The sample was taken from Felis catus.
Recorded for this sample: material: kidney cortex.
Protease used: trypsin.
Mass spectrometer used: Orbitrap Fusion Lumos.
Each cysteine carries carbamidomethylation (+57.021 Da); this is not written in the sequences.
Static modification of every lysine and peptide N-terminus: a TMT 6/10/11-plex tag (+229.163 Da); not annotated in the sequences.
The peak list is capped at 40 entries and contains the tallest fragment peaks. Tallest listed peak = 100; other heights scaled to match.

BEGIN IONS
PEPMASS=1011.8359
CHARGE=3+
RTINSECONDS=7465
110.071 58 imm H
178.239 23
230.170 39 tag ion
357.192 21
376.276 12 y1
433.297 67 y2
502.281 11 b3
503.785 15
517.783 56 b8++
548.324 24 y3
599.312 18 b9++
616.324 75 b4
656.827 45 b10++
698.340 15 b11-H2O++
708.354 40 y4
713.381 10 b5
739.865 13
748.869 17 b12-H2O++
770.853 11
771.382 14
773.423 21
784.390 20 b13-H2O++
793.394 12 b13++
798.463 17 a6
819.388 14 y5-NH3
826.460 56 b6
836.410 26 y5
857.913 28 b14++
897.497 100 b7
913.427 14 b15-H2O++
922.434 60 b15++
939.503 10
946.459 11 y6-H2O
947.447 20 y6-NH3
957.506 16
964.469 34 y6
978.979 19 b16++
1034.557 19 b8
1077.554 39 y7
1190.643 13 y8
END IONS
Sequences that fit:
  NASNPLAHYDTTAEEILQQCDGK, probability 0.99
Elemental formula: C123[13C]8H207N33[15N]2O45S | Precursor mass error: -1.9 ppm | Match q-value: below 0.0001 | Protein match: Cystathionine beta-synthase (CBS, A0ABI7ZK01) | Location: 464-486 | Taxon: Felis catus | Order taken from the database: N1-S3, T11-A13